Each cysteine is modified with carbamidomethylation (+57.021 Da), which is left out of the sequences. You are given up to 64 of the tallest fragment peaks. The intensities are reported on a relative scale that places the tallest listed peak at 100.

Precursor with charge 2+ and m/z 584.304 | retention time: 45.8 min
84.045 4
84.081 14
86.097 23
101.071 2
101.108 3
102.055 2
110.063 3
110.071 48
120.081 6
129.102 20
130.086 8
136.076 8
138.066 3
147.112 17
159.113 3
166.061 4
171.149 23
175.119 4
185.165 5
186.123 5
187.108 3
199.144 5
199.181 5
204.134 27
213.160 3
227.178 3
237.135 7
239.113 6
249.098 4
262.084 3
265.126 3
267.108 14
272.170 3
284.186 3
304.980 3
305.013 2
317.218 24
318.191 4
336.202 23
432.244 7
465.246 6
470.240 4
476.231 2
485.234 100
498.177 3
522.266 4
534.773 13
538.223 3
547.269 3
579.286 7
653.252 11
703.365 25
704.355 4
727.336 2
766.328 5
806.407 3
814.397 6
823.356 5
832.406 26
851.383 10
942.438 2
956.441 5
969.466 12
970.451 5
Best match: VVHEGVDDLGK (secure)
Mods: none | Molecular formula: C50H82N14O18 | Calculated mass: 1166.5932 Da | Bonds covered: 10 of 10 | Neutral mass: 1166.593 Da
Peak annotations:
y1: 147.112
y2: 204.134
y3: 317.218
y4: 432.244
y5: 547.269
y7: 703.365
y8: 832.406
y9: 969.466
y9(2+): 485.234
y10(2+): 534.773
b2: 199.144
b3: 336.202
b4: 465.246
b5: 522.266
b8: 851.383
y1-H2O: 129.102
y1-NH3: 130.086
y2-H2O: 186.123
y2-NH3: 187.108
y8-H2O: 814.397
y9-H2O(2+): 476.231
b3-H2O: 318.191
a2: 171.149
internal-VH: 237.135
internal-HE-CO: 239.113
internal-HE-H2O: 249.098
internal-HE: 267.108
Imm-E-H2O: 84.045
Imm-K-NH3: 84.081
Imm-L/I: 86.097
Imm-K: 101.108
Imm-E: 102.055
Imm-H: 110.071

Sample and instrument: The digestion used trypsin. Mass spectrometer: Q Exactive HF-X. Fragmentation method: HCD.